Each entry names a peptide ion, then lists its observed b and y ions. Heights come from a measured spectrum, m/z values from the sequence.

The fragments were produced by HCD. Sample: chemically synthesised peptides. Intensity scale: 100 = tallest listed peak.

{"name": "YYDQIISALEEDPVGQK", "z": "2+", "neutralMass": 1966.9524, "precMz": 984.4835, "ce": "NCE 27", "data": {"147.113": [4, "y1"], "275.171": [2, "y2"], "327.134": [19, "b2"], "332.193": [19, "y3"], "431.261": [1, "y4"], "442.161": [18, "b3"], "528.314": [62, "y5"], "570.219": [40, "b4"], "643.341": [19, "y6"], "683.304": [43, "b5"], "772.384": [19, "y7"], "796.388": [13, "b6"], "883.420": [7, "b7"], "901.426": [38, "y8"], "954.457": [8, "b8"], "1014.510": [41, "y9"], "1067.541": [5, "b9"], "1085.547": [32, "y10"], "1172.579": [100, "y11"], "1196.583": [1, "b10"], "1285.663": [84, "y12"], "1325.626": [2, "b11"], "1398.747": [18, "y13"], "1526.806": [3, "y14"], "1641.833": [5, "y15"]}}

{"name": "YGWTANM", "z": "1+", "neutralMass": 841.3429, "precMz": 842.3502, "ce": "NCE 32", "data": {"221.092": [47, "b2"], "264.101": [100, "y2"], "335.138": [16, "y3"], "407.171": [91, "b3"], "436.186": [21, "y4"], "508.219": [88, "b4"], "579.256": [40, "b5"], "693.299": [16, "b6"]}}

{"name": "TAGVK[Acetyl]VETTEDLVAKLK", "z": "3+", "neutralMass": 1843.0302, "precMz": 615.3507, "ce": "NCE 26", "data": {"147.113": [2, "y1"], "173.092": [20, "b2"], "230.114": [6, "b3"], "260.197": [3, "y2"], "329.182": [3, "b4"], "459.329": [7, "y4"], "558.397": [4, "y5"], "623.848": [8, "y11++"], "673.382": [20, "y12++"], "727.398": [3, "b7"], "758.435": [53, "y13++"], "786.508": [2, "y7"], "807.969": [10, "y14++"], "836.480": [100, "y15++"], "871.999": [7, "y16++"], "915.551": [3, "y8"], "1117.646": [3, "y10"], "1246.689": [9, "y11"], "1345.757": [3, "y12"]}}

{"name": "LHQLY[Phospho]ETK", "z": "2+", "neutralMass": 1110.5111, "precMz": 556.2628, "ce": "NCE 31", "data": {"147.113": [10, "y1"], "248.160": [23, "y2"], "251.150": [96, "b2"], "377.203": [3, "y3"], "379.209": [19, "b3"], "492.293": [4, "b4"], "499.721": [100, "y7++"], "620.233": [13, "y4"], "733.317": [29, "y5"], "735.323": [5, "b5"], "861.375": [18, "y6"], "864.365": [9, "b6"], "965.413": [3, "b7"], "998.434": [4, "y7"]}}

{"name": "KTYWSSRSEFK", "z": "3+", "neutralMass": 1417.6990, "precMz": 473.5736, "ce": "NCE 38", "data": {"147.113": [41, "y1"], "230.150": [3, "b2"], "294.181": [33, "y2"], "420.714": [5, "y7++"], "423.224": [2, "y3"], "510.256": [6, "y4"], "513.754": [14, "y8++"], "563.270": [3, "b9++"], "595.285": [6, "y9++"], "636.804": [2, "b10++"], "645.809": [5, "y10++"], "666.325": [8, "b5"], "753.389": [18, "y6"], "840.421": [100, "y7"], "996.490": [3, "b8"], "1026.500": [85, "y8"], "1189.564": [5, "y9"]}}

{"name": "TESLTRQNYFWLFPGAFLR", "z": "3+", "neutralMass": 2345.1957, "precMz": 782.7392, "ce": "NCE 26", "data": {"175.119": [1, "y1"], "231.098": [5, "b2"], "318.130": [1, "b3"], "330.695": [23, "y6++"], "404.229": [12, "y7++"], "435.271": [2, "y3"], "465.736": [2, "b8++"], "506.309": [1, "y4"], "547.267": [11, "b9++"], "553.811": [2, "y9++"], "563.330": [6, "y5"], "620.801": [10, "b10++"], "660.383": [100, "y6"], "688.362": [3, "b6"], "713.841": [28, "b11++"], "770.383": [20, "b12++"], "807.451": [52, "y7"], "816.421": [2, "b7"], "843.917": [5, "b13++"], "920.535": [26, "y8"], "930.464": [3, "b8"], "958.502": [2, "y15++"], "1058.560": [9, "y17++"], "1093.527": [8, "b9"], "1106.615": [14, "y9"], "1240.596": [19, "b10"], "1253.683": [3, "y10"], "1426.675": [4, "b11"], "1539.759": [3, "b12"], "1686.828": [2, "b13"]}}

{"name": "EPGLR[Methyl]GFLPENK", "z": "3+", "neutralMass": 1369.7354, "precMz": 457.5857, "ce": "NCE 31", "data": {"147.113": [5, "y1"], "227.103": [14, "b2"], "244.129": [36, "y4++"], "261.156": [44, "y2"], "300.671": [1, "y5++"], "390.198": [7, "y3"], "487.251": [100, "y4"], "487.775": [7, "y8++"], "544.317": [1, "y9++"], "572.827": [25, "y10++"], "600.335": [11, "y5"], "621.354": [2, "y11++"], "804.425": [1, "y7"], "884.499": [7, "b8"]}}

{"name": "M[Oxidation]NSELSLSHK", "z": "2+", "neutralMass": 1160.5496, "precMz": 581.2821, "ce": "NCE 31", "data": {"147.113": [16, "y1"], "262.086": [80, "b2"], "284.172": [39, "y2"], "342.706": [3, "y6++"], "349.118": [23, "b3"], "371.204": [47, "y3"], "450.743": [6, "y8++"], "478.160": [17, "b4"], "484.288": [21, "y4"], "507.764": [4, "y9++"], "508.229": [3, "b9++"], "571.320": [89, "y5"], "591.244": [4, "b5"], "678.276": [3, "b6"], "684.404": [69, "y6"], "813.446": [58, "y7"], "878.392": [2, "b8"], "900.479": [100, "y8"], "1014.521": [32, "y9"]}}

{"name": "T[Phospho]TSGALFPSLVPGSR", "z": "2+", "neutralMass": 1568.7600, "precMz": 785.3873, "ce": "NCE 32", "data": {"175.119": [2, "y1"], "283.069": [1, "b2"], "406.735": [2, "y8++"], "416.225": [35, "y4"], "480.269": [2, "y9++"], "515.294": [6, "y5"], "628.378": [2, "y6"], "715.410": [5, "y7"], "812.462": [100, "y8"], "959.531": [41, "y9"], "1072.615": [20, "y10"], "1143.652": [4, "y11"], "1200.674": [9, "y12"], "1287.706": [2, "y13"]}}

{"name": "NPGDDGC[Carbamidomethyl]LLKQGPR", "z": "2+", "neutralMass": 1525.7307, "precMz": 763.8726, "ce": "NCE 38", "data": {"175.119": [21, "y1"], "212.103": [27, "b2"], "272.172": [19, "y2"], "329.193": [78, "y3"], "384.151": [4, "b4"], "406.261": [5, "y7++"], "457.252": [75, "y4"], "486.276": [5, "y8++"], "514.787": [19, "y9++"], "556.200": [10, "b6"], "572.301": [19, "y10++"], "585.347": [81, "y5"], "629.814": [8, "y11++"], "658.325": [19, "y12++"], "698.431": [75, "y6"], "706.851": [100, "y13++"], "811.515": [52, "y7"], "971.545": [27, "y8"], "1028.567": [89, "y9"], "1143.594": [47, "y10"], "1258.621": [40, "y11"], "1315.642": [45, "y12"]}}

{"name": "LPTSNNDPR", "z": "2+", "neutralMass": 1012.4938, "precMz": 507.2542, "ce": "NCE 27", "data": {"175.119": [2, "y1"], "211.144": [3, "b2"], "272.172": [100, "y2"], "312.192": [2, "b3"], "402.186": [1, "y7++"], "450.712": [16, "y8++"], "615.284": [2, "y5"], "702.317": [4, "y6"], "742.337": [57, "b7"], "803.364": [8, "y7"], "900.417": [3, "y8"]}}